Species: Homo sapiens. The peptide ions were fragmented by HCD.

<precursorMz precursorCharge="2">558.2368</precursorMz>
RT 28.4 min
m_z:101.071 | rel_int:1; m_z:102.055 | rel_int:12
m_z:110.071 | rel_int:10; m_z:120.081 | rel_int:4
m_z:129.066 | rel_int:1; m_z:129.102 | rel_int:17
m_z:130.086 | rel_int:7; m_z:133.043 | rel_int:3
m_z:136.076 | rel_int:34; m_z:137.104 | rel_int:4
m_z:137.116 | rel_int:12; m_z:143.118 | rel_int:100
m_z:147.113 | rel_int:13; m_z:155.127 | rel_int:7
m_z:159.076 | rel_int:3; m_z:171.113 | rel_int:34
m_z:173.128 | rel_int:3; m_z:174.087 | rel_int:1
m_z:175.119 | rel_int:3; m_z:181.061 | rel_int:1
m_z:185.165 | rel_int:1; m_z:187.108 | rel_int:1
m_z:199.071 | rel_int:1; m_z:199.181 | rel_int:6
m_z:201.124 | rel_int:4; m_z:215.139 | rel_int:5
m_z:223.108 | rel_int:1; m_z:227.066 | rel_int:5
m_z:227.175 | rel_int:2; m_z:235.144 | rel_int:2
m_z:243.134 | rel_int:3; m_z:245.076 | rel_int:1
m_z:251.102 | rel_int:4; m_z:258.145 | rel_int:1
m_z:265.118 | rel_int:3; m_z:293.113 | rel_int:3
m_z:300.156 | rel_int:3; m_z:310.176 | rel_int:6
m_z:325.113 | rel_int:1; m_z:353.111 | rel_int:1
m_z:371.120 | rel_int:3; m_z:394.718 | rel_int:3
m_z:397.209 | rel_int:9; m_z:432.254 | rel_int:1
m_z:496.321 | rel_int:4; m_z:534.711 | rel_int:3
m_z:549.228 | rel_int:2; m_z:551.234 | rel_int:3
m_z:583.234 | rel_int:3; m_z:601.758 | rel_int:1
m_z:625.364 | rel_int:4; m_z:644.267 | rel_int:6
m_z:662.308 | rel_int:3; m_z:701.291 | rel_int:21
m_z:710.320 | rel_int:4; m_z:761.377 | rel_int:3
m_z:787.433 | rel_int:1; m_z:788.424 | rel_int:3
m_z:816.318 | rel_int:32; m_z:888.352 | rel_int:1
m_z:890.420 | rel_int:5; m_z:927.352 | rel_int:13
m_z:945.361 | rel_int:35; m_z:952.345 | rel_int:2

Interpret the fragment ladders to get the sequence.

The precursor sits at m/z 558.2368 with charge 2+, so the neutral mass is 1114.459 Da.

y series, read from the C-terminus, beginning at water plus a proton (19.018):
y1 147.113: +128.095 = K
y2 310.176: +163.063 = Y
y3 397.209: +87.033 = S
y5 644.267: +247.058 = a gap consistent with C(+57.02) + S
y6 701.291: +57.024 = G
y7 816.318: +115.027 = D
y8 945.361: +129.043 = E
Subtract the last y ion from the whole peptide (MH+): 170.11 = a gap consistent with A + V, or G + L/I

Beginning at a proton (1.007), read the b ions from the N-terminus:
b2 171.113: +170.106 = a gap consistent with A + V, or G + L/I
b3 300.156: +129.043 = E

From these steps alone: [gap 170.106]EDG[gap 247.058]SYK.

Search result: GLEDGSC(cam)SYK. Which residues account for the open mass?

GL weighs 170.106, for the gap of 170.106.
SC(cam) weighs 247.063, for the gap of 247.058.
Peptide mass: 1114.460 Da (calculated).

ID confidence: confident, 99%
Ions assigned: 102.055 immonium E, 129.102 y1-18, 130.086 y1-17, 133.043 immonium C(cam), 136.076 immonium Y, 143.118 a2, 147.113 y1, 171.113 b2, 215.139 int LE-28, 223.108 int SY-28, 227.066 int ED-18, 243.134 int LE, 245.076 int ED, 251.102 int SY, 300.156 b3, 310.176 y2, 397.209 y3, 549.228 precursor-18^2, 644.267 y5, 701.291 y6, 816.318 y7, 927.352 y8-18, 945.361 y8